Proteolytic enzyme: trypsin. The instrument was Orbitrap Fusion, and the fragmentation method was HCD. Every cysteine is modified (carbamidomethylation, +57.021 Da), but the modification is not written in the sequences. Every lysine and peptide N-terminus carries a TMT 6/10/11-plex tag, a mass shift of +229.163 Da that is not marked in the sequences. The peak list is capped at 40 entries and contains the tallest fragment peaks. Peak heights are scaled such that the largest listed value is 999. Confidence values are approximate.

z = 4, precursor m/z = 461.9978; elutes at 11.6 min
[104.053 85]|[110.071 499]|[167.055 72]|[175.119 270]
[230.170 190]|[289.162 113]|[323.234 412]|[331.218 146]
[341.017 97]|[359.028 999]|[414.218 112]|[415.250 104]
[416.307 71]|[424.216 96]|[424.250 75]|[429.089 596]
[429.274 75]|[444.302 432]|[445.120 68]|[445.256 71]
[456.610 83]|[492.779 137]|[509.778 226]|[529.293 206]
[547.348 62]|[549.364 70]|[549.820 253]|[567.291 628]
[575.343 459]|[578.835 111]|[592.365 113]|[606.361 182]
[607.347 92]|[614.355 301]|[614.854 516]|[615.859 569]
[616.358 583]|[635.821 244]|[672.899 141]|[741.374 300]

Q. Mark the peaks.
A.
| m/z | ion |
|---|---|
| 175.119 | y1 +R |
| 289.162 | y2 +N |
| 445.256 | y5++ +NKE |
| 509.778 | y6++ +E |
| 567.291 | y7++ +D |
| 635.821 | y8++ +H |
| 424.216 | y8+++ |
| 331.218 | b1 +T |
| 444.302 | b2 +I |
| 575.343 | b3 +M |
| 414.218 | b5++ +HD |
| 416.307 | a2 |
| 547.348 | a3 |
| 104.053 | immonium M |
| 110.071 | immonium H |
| 230.170 | whole tag |

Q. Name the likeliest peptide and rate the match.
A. TIMHDENKENR
Assignment confidence: 99%